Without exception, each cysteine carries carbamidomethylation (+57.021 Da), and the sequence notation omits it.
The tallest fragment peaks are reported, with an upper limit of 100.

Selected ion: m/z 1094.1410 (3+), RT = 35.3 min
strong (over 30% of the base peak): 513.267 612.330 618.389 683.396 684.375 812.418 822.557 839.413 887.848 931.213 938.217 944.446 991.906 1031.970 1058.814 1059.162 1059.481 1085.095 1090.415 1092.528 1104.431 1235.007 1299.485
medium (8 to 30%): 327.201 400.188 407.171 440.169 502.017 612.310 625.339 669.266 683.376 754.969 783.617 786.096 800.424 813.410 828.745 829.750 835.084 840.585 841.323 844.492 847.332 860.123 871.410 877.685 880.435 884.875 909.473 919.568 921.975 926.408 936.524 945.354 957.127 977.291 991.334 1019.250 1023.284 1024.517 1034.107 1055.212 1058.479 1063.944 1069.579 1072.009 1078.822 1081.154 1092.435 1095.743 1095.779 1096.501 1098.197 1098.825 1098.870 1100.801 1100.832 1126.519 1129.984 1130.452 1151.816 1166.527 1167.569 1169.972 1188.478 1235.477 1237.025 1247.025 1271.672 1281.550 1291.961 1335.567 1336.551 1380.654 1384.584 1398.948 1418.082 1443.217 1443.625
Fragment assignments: 1235.01 -> y23²⁺ | 1384.58 -> y26²⁺ +VAE | 400.19 -> b4 | 513.27 -> b5 +L | 612.33 -> b6 +V | 683.38 -> b7 +A | 812.42 -> b8 +E | 909.47 -> b9 +P | 669.27 -> y12-H2O²⁺
Peptide call: NADVLVAEPNPTGNDGPYTEQM[Dioxidation]GGCGEKGDR
Posterior probability: 0.35
Observed mass: 3279.401 Da

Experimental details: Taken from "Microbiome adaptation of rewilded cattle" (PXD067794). The sample was sourced from Bos taurus. Recorded for this sample: material: feces; setting: rewilded free-ranging herd, forest and coastal foraging; extract: microbial cell protein, in-gel tryptic digest. The protease here was trypsin. The instrument was timsTOF Pro.